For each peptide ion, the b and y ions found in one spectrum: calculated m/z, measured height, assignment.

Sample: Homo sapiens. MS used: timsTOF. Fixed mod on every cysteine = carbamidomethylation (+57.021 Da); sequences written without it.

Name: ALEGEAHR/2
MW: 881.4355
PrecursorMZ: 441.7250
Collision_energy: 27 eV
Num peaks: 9
312.178 11 y2
371.193 7 b4
383.215 9 y3
512.258 15 y4
569.279 100 y5
571.272 8 b6
698.322 67 y6
708.331 4 b7
811.406 14 y7

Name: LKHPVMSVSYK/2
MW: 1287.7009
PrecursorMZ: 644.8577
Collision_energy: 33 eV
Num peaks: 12
310.176 61 y2
379.245 67 b3
476.298 38 b4
496.277 100 y4
575.366 60 b5
706.407 53 b6
714.349 53 y6
892.507 20 b8
910.470 43 y8
979.539 20 b9
1047.529 43 y9
1142.603 19 b10

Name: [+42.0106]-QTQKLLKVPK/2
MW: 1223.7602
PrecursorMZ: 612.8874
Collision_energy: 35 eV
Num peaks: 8
244.166 100 y2
272.124 67 b2
471.329 44 y4
584.413 45 y5
641.362 28 b5
754.446 35 b6
953.651 17 y8
981.609 54 b8

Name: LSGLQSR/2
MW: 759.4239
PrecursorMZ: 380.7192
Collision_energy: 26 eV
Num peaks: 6
262.151 84 y2
390.210 49 y3
499.287 60 b5
503.294 100 y4
586.320 54 b6
647.347 25 y6

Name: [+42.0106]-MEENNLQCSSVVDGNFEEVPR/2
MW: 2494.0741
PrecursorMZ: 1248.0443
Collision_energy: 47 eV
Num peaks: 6
272.172 19 y2
371.240 100 y3
546.186 64 b4
660.229 40 b5
773.313 26 b6
947.458 39 y8

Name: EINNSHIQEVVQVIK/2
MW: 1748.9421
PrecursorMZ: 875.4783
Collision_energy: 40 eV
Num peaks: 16
357.177 80 b3
487.324 98 y4
558.252 67 b5
586.392 33 y5
685.461 80 y6
695.311 61 b6
808.395 38 b7
936.453 34 b8
942.562 100 y8
1055.646 50 y9
1065.496 23 b9
1164.564 30 b10
1192.705 42 y10
1263.633 31 b11
1279.737 55 y11
1490.760 29 b13

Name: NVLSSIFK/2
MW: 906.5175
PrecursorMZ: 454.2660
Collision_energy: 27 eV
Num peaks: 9
214.119 10 b2
294.181 22 y2
327.203 17 b3
407.265 17 y3
494.297 9 y4
501.267 11 b5
581.329 39 y5
694.413 100 y6
793.482 19 y7

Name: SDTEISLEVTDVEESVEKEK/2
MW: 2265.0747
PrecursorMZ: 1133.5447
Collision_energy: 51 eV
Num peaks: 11
304.114 56 b3
433.157 46 b4
533.293 100 y4
546.241 59 b5
633.273 48 b6
746.357 52 b7
848.436 48 y7
875.399 46 b8
1076.547 55 y9
1520.733 40 y13
1633.817 25 y14

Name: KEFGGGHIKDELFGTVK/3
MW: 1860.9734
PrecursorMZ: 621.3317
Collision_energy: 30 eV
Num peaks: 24
246.181 48 y2
258.145 39 b2
404.250 46 y4
413.714 80 b8^2+
462.235 53 b4
551.319 32 y5
575.329 62 y10^2+
576.278 39 b6
599.796 44 b11^2+
643.859 60 y11^2+
656.338 62 b12^2+
664.403 46 y6
713.337 19 b7
729.391 43 y14^2+
729.872 27 b13^2+
793.445 18 y7
802.925 45 y15^2+
808.907 68 b15^2+
826.421 46 b8
858.441 48 b16^2+
867.446 100 y16^2+
908.472 78 y8
1036.567 29 y9
1149.651 43 y10

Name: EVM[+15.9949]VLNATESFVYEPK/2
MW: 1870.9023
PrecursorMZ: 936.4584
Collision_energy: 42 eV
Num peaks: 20
244.166 72 y2
376.154 59 b3
475.222 66 b4
536.271 81 y4
588.306 91 b5
702.349 62 b6
773.386 47 b7
782.408 57 y6
869.440 35 y7
874.434 60 b8
998.483 67 y8
1003.477 100 b9
1090.509 45 b10
1099.531 38 y9
1170.568 34 y10
1237.577 35 b11
1284.611 43 y11
1397.695 21 y12
1496.763 23 y13
1499.709 31 b13

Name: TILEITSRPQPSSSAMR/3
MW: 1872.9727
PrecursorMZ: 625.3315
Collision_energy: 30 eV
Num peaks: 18
328.223 41 b3
457.266 23 b4
464.229 39 y4
558.783 50 y10^2+
570.325 18 b10^2+
570.350 13 b5
602.299 48 y11^2+
638.293 14 y6
652.822 56 y12^2+
671.397 17 b6
709.364 65 y13^2+
735.345 25 y7
773.886 85 y14^2+
830.428 100 y15^2+
863.404 28 y8
886.970 29 y16^2+
914.531 12 b8
960.457 21 y9

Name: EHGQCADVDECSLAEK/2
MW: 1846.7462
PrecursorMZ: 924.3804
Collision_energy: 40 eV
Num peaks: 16
324.130 100 b3
347.193 27 y3
452.189 45 b4
460.277 46 y4
547.309 65 y5
683.257 58 b6
707.339 39 y6
798.284 85 b7
836.382 34 y7
897.352 33 b8
951.409 23 y8
1050.477 30 y9
1236.541 27 y11
1396.572 29 y12
1572.605 23 b14
1581.652 30 y14

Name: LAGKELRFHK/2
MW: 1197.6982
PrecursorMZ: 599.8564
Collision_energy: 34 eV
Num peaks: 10
242.150 42 b3
284.172 63 y2
499.287 67 b5
612.372 45 b6
829.468 45 y6
915.541 40 b8
957.563 55 y7
1014.584 100 y8
1052.600 17 b9
1085.621 49 y9

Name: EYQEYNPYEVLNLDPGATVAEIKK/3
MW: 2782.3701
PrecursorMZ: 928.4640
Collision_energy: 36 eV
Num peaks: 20
421.172 42 b3
507.303 100 y10^2+
550.214 24 b4
564.817 63 y11^2+
588.372 45 y5
621.359 32 y12^2+
678.380 77 y13^2+
713.278 34 b5
734.922 67 y14^2+
784.456 72 y15^2+
827.321 34 b6
924.373 56 b7
979.036 33 y18^2+
1013.599 20 y10
1036.057 77 y19^2+
1087.437 19 b8
1117.589 63 y20^2+
1128.626 54 y11
1182.110 46 y21^2+
1246.139 59 y22^2+